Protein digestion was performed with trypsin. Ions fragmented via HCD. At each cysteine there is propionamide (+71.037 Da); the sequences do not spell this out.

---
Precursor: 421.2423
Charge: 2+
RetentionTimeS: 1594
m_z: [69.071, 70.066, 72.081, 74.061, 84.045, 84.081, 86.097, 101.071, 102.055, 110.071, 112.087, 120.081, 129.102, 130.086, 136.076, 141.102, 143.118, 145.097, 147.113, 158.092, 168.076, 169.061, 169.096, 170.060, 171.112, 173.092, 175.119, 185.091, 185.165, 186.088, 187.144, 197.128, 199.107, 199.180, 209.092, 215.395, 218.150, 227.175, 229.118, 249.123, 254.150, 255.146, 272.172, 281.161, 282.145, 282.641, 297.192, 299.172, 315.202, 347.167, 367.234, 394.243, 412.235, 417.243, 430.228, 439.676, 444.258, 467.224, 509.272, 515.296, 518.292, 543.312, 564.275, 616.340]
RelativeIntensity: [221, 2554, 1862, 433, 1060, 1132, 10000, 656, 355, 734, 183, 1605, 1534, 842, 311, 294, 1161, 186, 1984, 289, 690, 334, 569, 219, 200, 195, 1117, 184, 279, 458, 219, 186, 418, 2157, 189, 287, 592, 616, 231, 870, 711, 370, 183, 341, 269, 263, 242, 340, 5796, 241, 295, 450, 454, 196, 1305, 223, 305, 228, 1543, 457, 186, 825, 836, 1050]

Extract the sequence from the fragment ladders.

For the precursor at m/z 421.2423 in charge state 2+, the neutral mass is 840.470 Da.

y series | from C-terminus | start H2O + H+ (19.018):
y1 147.113: +128.095 = K
y2 218.150: +71.037 = A
y3 315.202: +97.052 = P
y4 430.228: +115.026 = D
y5 543.312: +113.084 = L/I
From the final y ion to the full peptide (MH+): 298.17 = a stretch that the mass alone does not identify

b series, N-terminal residue first, counted from a proton (1.007):
b2 186.088: +185.081 = maybe A + N, or G + Q; order not shown
b3 299.172: +113.084 = L/I

Result: {185.081}LLDPAK, incomplete where a mass is shown. L = Leu or Ile.

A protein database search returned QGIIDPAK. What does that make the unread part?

QG accounts for the 185.081 gap (calc. 185.080).
Total: 840.471 Da calculated, 840.470 Da from the precursor.

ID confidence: very high
Peak annotations: imm(P) = 70.066, imm(Q-NH3) = 84.045, imm(K-NH3) = 84.081, imm(L/I) = 86.097, a1 = 101.071, y1-H2O = 129.102, y1-NH3 = 130.086, internal PA-CO = 141.102, internal GI-CO = 143.118, y1 = 147.113, a2 = 158.092, b2-H2O = 168.076, b2-NH3 = 169.061, internal PA = 169.096, internal GI = 171.112, b2 = 186.088, internal II-CO = 199.180, y2 = 218.150, internal II = 227.175, internal ID = 229.118, b3-H2O = 281.161, b3-NH3 = 282.145, y3-H2O = 297.192, b3 = 299.172, y3 = 315.202, b4-H2O = 394.243, precursor-H2O++ = 412.235, y4 = 430.228, b5-H2O = 509.272, y5 = 543.312